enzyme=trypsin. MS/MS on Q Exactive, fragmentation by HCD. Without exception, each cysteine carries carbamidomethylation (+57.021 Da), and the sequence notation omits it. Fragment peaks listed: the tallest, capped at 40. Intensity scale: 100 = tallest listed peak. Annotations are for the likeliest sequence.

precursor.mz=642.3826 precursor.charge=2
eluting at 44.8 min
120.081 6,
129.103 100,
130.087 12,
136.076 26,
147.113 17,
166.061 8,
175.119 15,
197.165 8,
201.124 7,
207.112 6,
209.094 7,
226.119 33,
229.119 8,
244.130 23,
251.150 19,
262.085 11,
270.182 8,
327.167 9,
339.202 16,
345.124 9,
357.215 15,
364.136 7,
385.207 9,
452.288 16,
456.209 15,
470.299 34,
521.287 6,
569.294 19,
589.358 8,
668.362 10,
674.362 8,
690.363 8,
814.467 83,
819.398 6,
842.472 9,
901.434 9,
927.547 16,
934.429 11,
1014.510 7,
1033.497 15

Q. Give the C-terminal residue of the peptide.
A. K = lysine.

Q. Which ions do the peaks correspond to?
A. y1+ +K 147.113, y5+ 589.358, y7+ +PQ 814.467, y8+ +L 927.547, b2+ +ID 229.119, b3+ +K 357.215, b4+ +L 470.299, y1-H2O+ 129.103, y1-NH3+ 130.087, b3-H2O+ 339.202, b4-H2O+ 452.288, a2+ 201.124, int(PQT) 327.167, int(PQTE) 456.209, int(PQTEL) 569.294, int(PQTELV) 668.362

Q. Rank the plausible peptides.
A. IDKLPQTELVK, near certain